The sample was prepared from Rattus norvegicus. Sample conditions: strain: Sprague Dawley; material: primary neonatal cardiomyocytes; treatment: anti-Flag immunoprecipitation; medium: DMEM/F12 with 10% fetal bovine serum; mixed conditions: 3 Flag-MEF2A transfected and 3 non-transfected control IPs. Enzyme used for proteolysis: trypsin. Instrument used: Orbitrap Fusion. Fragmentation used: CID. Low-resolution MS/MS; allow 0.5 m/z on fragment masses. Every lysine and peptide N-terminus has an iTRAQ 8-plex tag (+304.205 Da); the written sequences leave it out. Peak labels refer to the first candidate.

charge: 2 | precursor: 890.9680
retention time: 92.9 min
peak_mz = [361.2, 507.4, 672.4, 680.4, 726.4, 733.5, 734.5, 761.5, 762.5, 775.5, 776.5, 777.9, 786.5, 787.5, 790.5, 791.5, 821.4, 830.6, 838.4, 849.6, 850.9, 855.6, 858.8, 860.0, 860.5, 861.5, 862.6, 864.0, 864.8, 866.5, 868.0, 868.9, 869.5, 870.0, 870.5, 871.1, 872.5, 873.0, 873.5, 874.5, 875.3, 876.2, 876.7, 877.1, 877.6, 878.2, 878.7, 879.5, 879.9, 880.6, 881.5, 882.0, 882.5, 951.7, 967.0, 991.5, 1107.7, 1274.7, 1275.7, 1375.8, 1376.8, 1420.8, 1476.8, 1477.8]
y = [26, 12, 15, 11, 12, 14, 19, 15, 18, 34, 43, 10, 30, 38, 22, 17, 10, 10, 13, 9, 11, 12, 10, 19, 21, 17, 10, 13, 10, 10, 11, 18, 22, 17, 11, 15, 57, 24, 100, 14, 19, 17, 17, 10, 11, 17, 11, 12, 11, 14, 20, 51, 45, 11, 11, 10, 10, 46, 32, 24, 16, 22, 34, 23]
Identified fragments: 361.2 [y3]; 821.4 [y7]; 991.5 [y9]; 1274.7 [y12]; 1375.8 [y13]; 507.4 [b2]; 790.5 [b5]; 1107.7 [b8]; 1420.8 [b11]; 762.5 [a5]; 882.0 [p-18^2+]; 1275.7 [y12 iso1]; 1376.8 [y13 iso1]
Sequences that fit:
1. TTPSVVAFTPDGER: 0.98
PTMs: only the fixed ones
Molecular formula: C71[13C]7H125N20[15N]O26
Theoretical neutral mass: 1779.9310 Da
Error: -5.4 ppm
Cleavages seen: 6 of 13
Source protein: Stress-70 protein, mitochondrial (Hspa9, P48721)
Protein positions: 86-99
Measured neutral mass: 1779.921 Da
Residues the ladder does not order: P3-V5, V6-A7, T9-D11, G12-R14